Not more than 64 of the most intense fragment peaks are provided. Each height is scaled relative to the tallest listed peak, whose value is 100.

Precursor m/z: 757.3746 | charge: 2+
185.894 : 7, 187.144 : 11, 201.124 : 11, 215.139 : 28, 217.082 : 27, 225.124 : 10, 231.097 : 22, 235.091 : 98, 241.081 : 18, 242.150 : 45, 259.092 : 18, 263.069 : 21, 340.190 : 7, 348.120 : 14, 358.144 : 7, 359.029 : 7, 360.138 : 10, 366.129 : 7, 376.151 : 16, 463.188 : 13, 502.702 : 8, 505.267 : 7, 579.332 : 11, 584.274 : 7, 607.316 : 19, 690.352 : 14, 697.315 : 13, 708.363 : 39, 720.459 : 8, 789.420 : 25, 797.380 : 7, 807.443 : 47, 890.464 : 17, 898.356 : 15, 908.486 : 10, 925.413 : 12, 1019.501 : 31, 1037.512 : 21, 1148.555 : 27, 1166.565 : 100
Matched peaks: 235.091 is y2 | 242.150 is b2 | 607.316 is b5 | 708.363 is b6 | 807.443 is b7 | 908.486 is b8 | 1037.512 is b9 | 1166.565 is b10 | 217.082 is y2-H2O | 225.124 is b2-NH3 | 690.352 is b6-H2O | 789.420 is b7-H2O | 890.464 is b8-H2O | 1019.501 is b9-H2O | 1148.555 is b10-H2O | 187.144 is internal IT-CO | 201.124 is internal TV | 215.139 is internal IT | 231.097 is internal TE | 241.081 is internal EE-H2O | 259.092 is internal EE | 360.138 is internal TEE
Candidate: LQVEHTVTEEITD (prob. 99%)
Modifications: none | Monoisotopic mass: 1512.7308 Da | Error: +2.6 ppm | Intensity explained: 78% | Cleavages seen: 8 of 12 | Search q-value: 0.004 | Neutral mass: 1512.735 Da | Stretches of unproven order: L1-Q2, V3-H5, T12-D13

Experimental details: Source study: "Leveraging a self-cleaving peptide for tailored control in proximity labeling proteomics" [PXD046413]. Source species: Homo sapiens. Sample details: material: cells; extract: streptavidin pull-down of biotinylated proteins. Cleaved with trypsin. The spectra were recorded on Q Exactive HF. Processing: isotope clusters collapsed and converted to charge 1; other peaks left as measured.